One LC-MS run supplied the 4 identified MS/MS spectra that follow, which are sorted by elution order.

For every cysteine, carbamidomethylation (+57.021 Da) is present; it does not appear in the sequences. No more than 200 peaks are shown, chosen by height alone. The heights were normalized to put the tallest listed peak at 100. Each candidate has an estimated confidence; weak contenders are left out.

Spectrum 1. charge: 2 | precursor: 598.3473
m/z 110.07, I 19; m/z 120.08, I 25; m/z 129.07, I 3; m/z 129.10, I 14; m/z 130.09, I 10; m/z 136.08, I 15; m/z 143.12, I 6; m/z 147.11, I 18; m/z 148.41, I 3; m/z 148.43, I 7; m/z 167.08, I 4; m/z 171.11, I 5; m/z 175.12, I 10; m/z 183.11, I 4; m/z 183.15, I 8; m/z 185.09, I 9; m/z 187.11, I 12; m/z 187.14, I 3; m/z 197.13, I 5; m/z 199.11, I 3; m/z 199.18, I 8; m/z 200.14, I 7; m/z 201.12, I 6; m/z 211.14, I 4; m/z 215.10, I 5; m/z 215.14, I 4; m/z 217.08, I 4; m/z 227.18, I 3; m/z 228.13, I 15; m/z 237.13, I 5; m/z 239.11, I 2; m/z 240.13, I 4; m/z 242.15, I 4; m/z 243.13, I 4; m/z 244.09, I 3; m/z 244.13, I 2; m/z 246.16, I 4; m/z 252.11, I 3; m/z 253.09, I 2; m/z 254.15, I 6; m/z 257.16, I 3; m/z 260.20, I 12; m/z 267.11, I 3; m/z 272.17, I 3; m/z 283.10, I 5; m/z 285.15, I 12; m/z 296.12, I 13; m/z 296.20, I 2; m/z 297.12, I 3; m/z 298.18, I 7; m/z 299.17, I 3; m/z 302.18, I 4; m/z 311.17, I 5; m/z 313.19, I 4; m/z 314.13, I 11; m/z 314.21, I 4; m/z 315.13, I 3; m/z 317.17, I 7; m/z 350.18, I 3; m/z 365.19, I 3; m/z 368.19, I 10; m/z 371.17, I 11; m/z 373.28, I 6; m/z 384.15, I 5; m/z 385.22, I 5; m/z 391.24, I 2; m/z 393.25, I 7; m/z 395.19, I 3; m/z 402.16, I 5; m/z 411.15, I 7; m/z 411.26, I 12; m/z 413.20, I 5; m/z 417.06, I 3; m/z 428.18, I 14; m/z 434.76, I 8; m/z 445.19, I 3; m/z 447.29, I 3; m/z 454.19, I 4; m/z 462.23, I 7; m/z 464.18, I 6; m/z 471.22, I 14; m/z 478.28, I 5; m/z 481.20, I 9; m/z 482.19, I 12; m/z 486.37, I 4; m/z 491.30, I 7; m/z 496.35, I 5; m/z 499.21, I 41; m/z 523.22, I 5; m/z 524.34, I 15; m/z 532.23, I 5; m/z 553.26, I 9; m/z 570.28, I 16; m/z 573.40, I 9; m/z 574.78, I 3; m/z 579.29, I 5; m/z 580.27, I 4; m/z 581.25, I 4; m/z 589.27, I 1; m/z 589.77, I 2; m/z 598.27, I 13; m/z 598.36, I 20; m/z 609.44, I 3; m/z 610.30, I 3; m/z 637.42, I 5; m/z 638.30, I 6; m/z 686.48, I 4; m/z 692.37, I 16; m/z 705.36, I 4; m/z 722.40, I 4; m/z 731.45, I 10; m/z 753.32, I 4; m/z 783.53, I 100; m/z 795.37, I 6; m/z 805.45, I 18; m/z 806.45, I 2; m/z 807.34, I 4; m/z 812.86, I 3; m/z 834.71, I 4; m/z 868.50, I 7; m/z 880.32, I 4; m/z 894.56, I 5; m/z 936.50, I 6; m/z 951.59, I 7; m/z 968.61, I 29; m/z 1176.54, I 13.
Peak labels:
y(1)-H2O 129.10
y(1)-NH3 130.09
y(1) 147.11
a(2) 187.11
b(2) 215.10
y(2) 260.20
y(3) 391.24
y(7)²⁺ 434.76
y(8)²⁺ 491.30
b(5) 579.29
b(6) 692.37
y(6) 731.45
b(7) 805.45
b(7) isotope 806.45
y(7) 868.50
b(8) 936.50
Ranked matches: {"DVLHNLLMLK": "99%"}
Precursor neutral mass: 1194.680 Da | Residues whose order the peaks leave open: D1-V2

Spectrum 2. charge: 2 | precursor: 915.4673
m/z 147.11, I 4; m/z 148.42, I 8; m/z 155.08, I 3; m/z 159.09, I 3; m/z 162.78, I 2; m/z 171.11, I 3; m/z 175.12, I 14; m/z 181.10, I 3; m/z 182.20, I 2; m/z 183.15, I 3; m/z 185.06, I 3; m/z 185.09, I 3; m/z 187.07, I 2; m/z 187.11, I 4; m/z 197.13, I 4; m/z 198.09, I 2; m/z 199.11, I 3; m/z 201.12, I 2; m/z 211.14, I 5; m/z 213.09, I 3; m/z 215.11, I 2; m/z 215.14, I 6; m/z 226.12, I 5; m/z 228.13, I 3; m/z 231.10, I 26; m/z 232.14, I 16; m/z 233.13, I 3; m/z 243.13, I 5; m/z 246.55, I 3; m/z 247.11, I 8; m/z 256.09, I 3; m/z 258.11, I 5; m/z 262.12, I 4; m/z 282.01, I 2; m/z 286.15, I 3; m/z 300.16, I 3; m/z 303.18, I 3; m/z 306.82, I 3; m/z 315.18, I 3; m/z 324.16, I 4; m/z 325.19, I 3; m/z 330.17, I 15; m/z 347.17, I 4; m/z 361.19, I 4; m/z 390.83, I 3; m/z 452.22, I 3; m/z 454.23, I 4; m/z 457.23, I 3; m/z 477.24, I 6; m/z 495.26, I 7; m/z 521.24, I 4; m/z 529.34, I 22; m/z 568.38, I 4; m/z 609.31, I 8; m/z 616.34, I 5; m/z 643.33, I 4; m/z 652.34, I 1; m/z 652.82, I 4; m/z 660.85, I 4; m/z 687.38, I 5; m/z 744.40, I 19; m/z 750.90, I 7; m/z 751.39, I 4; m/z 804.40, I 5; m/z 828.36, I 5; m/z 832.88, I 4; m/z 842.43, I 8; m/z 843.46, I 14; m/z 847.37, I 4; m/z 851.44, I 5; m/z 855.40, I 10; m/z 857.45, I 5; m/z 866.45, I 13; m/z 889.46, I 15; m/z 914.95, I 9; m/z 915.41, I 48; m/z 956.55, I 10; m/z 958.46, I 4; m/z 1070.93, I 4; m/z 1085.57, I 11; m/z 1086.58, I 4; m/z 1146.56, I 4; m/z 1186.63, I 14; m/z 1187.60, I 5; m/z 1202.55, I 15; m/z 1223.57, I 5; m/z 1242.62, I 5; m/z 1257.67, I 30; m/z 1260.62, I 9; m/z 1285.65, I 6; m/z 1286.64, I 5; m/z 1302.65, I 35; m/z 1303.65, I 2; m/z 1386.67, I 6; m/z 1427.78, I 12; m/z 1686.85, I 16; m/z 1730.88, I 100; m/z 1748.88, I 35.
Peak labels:
y(1) 175.12
b(2)-H2O 185.06
y(2)-NH3 215.11
int VGA 228.13
y(2) 232.14
b(3)-H2O 256.09
int AEG 258.11
int EGI 300.16
y(3) 347.17
y(6) 616.34
y(7) 687.38
y(8) 744.40
y(9) 843.46
y(10) 956.55
y(11) 1085.57
y(11) isotope 1086.58
y(12) 1186.63
y(13) 1257.67
y(15) 1427.78
Ranked matches: {"DSAEGIATELVGAGLVDGR": "99%"}
Precursor neutral mass: 1828.920 Da | Residues whose order the peaks leave open: D1-E4, G5-I6, G14-V16

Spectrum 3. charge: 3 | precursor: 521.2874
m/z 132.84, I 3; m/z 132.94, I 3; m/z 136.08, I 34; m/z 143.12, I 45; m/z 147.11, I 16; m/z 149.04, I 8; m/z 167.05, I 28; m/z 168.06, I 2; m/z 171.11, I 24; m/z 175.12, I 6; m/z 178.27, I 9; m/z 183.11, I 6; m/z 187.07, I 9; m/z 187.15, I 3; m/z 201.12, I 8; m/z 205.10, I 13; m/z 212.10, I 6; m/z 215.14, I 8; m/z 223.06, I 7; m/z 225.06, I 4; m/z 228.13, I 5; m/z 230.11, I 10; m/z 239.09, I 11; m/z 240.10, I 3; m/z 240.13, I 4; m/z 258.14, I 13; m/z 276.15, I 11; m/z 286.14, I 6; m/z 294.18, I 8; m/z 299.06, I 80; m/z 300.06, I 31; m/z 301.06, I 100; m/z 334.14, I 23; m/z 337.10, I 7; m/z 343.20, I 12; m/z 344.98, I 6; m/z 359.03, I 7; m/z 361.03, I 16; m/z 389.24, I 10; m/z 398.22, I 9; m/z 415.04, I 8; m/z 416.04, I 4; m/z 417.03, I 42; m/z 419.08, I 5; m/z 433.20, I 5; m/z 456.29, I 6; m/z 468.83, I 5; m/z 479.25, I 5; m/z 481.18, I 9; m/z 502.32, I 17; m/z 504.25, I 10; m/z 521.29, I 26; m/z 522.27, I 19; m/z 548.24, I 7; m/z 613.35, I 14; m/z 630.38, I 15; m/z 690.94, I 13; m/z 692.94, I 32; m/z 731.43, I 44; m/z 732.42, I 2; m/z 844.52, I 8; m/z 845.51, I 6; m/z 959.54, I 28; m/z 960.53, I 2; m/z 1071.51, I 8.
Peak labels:
a(2) 143.12
y(1) 147.11
b(2) 171.11
y(2)-H2O 258.14
y(2) 276.15
int GEV 286.14
int FGE 334.14
int LTQ 343.20
y(3) 389.24
y(4) 502.32
b(5) 504.25
precursor³⁺ 521.29
y(5)-NH3 613.35
y(5) 630.38
y(6) 731.43
y(7) 844.52
y(8) 959.54
y(8) isotope 960.53
Ranked matches: {"AVFGEVDLTQLIEK": "99%"}
Precursor neutral mass: 1560.840 Da | Residues whose order the peaks leave open: A1-V2, F3-E5

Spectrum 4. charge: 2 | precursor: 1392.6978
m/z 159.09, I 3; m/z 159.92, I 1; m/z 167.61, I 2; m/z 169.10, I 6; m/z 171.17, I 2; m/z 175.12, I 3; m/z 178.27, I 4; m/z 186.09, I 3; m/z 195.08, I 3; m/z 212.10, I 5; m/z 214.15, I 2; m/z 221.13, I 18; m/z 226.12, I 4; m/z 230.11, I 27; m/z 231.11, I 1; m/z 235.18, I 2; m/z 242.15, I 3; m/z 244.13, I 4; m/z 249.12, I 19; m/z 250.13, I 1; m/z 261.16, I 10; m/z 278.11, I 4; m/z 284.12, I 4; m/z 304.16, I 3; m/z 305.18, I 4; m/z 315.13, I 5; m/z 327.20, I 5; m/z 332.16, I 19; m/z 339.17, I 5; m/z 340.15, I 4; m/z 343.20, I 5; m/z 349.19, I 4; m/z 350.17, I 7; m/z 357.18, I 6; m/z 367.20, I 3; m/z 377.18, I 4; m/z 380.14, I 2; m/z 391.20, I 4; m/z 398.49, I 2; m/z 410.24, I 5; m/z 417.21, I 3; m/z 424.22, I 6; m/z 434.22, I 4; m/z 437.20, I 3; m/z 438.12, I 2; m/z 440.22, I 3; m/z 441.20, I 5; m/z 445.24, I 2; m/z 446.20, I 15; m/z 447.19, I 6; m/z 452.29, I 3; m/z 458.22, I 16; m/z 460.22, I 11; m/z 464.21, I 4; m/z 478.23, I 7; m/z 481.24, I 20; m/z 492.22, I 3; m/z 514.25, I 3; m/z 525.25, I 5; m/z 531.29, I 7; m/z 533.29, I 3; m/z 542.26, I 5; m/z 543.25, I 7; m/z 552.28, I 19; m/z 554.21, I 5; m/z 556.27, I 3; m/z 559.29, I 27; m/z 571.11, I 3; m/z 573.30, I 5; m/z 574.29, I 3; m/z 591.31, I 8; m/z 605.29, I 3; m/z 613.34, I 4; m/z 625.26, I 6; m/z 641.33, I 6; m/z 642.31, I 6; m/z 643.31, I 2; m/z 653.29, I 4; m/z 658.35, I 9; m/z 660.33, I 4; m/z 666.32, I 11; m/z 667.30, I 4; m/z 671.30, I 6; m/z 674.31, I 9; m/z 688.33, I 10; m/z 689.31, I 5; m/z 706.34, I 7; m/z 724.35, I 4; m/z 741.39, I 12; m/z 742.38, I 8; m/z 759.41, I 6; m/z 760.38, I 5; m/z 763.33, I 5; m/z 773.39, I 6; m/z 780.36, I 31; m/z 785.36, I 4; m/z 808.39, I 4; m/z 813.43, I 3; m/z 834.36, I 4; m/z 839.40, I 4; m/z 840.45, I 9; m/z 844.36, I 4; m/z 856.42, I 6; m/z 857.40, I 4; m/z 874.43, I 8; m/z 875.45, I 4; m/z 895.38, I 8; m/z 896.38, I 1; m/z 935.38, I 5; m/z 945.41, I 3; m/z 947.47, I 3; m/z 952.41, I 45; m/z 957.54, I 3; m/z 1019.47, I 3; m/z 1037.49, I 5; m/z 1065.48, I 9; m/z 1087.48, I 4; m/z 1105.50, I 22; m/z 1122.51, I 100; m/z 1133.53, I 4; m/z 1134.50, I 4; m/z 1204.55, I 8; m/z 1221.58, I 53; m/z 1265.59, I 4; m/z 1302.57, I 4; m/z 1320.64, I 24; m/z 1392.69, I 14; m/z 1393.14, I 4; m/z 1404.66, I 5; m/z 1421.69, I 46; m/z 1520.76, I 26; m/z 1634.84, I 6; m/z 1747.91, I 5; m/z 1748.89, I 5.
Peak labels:
int PA 169.10
int NA 186.09
int TQ-H2O 212.10
int QL-CO 214.15
a(2) 221.13
int TQ 230.11
b(2)-H2O 231.11
int QL 242.15
y(2)-NH3 244.13
b(2) 249.12
b(2) isotope 250.13
y(2) 261.16
int YN 278.11
int DPA 284.12
b(3)-H2O 332.16
int TQL 343.20
b(3) 350.17
int QLD 357.18
int FTQ 377.18
int YNL 391.20
y(3) 424.22
int PAYN 446.20
int TQLD 458.22
b(4)-H2O 460.22
y(4)-NH3 464.21
b(4) 478.23
y(4) 481.24
y(5) 552.28
int PAYNL 559.29
b(5)-H2O 573.30
b(5)-NH3 574.29
b(5) 591.31
int PAYNLV 658.35
y(6) 666.32
b(6)-H2O 688.33
b(6)-NH3 689.31
b(6) 706.34
y(7)-NH3 763.33
y(7) 780.36
b(7)-H2O 785.36
b(8)-H2O 856.42
b(8)-NH3 857.40
b(8) 874.43
y(8) 895.38
y(8) isotope 896.38
y(9)-NH3 935.38
y(18)-NH3²⁺ 947.47
y(9) 952.41
b(9)-H2O 1019.47
b(9) 1037.49
y(10) 1065.48
y(11)-NH3 1105.50
y(11) 1122.51
b(10)-H2O 1133.53
b(10)-NH3 1134.50
y(12)-NH3 1204.55
y(12) 1221.58
y(13) 1320.64
precursor²⁺ 1392.69
y(14)-NH3 1404.66
y(14) 1421.69
y(15) 1520.76
y(17) 1747.91
Ranked matches: {"TFTQLDPAYNLVTVVGLGDNNAGYNK": "99%"}
Precursor neutral mass: 2783.381 Da | Residues whose order the peaks leave open: T1-F2, P7-A8, N10-L11, N25-K26

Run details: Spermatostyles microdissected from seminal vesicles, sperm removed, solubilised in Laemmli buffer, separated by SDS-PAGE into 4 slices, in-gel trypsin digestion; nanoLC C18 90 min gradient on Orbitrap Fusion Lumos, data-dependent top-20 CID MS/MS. Recorded for this sample: organism: Cuerna striata; material: spermatostyles (pooled from several males); extract: SDS-PAGE gel slice, in-gel tryptic digest; fraction: gel slice 2. Protease used: trypsin. The instrument was Orbitrap Fusion Lumos.